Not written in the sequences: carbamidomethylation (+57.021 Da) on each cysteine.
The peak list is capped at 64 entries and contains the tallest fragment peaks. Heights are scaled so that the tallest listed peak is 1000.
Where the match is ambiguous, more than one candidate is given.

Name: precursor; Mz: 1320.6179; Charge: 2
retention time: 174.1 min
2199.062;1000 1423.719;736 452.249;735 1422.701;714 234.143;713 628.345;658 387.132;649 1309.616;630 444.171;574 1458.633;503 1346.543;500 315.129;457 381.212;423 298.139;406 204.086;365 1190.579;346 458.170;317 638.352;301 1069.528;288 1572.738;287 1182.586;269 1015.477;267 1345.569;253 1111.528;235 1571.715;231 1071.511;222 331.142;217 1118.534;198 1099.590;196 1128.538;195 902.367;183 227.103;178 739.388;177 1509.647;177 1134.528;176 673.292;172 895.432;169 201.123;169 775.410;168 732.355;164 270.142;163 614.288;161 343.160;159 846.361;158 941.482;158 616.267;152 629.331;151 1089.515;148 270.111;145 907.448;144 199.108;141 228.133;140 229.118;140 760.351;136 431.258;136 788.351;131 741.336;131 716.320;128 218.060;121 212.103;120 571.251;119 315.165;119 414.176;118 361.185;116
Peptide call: ADQEIGMFSHDNIICGITSVAFSK
Match probability: 90%
Elemental formula: C114H178N30O38S2 | Calculated monoisotopic mass: 2639.2360 Da | Error: -5.6 ppm | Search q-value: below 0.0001 | Protein: Guanine nucleotide-binding protein subunit beta (A0A3Q0KC86) | Measured neutral mass: 2639.221 Da | Order not shown by the fragments: A1-Q3, I5-G6, M7-N12, C15-I17, S19-V20, S23-K24
Identified fragments: {"452.249": "y4", "234.143": "y2", "444.171": "b4", "1458.633": "b13", "315.129": "b3", "381.212": "y3", "638.352": "y6", "1069.528": "y10", "1345.569": "b12", "1571.715": "b14", "331.142": "int ICG", "739.388": "y7", "614.288": "b6", "343.160": "int DNI"}

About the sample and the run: In terms of species, the sample is from Schistosoma mansoni. The protease here was trypsin.